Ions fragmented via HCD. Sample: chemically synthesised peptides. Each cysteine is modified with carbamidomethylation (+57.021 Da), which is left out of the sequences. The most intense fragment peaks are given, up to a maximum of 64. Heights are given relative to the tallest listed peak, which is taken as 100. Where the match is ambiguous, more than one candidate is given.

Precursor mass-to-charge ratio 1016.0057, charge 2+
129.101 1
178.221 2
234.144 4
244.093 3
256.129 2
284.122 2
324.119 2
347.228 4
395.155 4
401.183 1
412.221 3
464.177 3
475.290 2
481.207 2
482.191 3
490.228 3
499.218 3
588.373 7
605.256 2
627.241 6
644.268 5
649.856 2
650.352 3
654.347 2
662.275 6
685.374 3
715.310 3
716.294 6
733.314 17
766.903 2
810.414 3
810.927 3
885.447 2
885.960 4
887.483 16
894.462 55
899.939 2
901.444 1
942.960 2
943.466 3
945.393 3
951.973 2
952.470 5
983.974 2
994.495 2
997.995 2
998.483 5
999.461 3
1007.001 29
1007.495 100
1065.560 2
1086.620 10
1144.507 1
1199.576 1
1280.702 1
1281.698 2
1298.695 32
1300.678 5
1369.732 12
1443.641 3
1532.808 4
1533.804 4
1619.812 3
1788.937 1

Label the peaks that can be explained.
234.144 → y(2) +SK
347.228 → y(3) +L
475.290 → y(4) +Q
588.373 → y(5) +L
887.483 → y(8) +PSD
1086.620 → y(10) +AK
1298.695 → y(12) +PD
649.856 → y(12) 2+
1369.732 → y(13) +A
685.374 → y(13) 2+
1532.808 → y(14) +Y
766.903 → y(14) 2+
1619.812 → y(15) +S
810.414 → y(15) 2+
894.462 → y(17) 2+ +PA
951.973 → y(18) 2+ +D
244.093 → b(2) +QD
499.218 → b(5) +PAS
662.275 → b(6) +Y
733.314 → b(7) +A
945.393 → b(9) +PD
1443.641 → b(14)
942.960 → b(18) 2+
129.101 → y(1)-H2O
1280.702 → y(12)-H2O
885.447 → y(17)-H2O 2+
885.960 → y(17)-NH3 2+
943.466 → y(18)-NH3 2+
324.119 → b(3)-NH3
395.155 → b(4)-NH3
481.207 → b(5)-H2O
482.191 → b(5)-NH3
644.268 → b(6)-H2O
715.310 → b(7)-H2O
716.294 → b(7)-NH3
1007.001 → parent-H2O 2+
1007.495 → parent-NH3 2+
256.129 → internal PAS
284.122 → internal DPA
412.221 → internal PDAK
490.228 → internal PASYA
654.347 → internal PSDLQL
952.470 → y(18) 2+ isotope
1281.698 → y(12)-H2O isotope
1533.804 → y(14) isotope

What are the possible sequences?
QDPASYAPDAKPSDLQLSK (prob. 99%)

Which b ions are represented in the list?
b2, b5, b6, b7, b9, b14 and b18.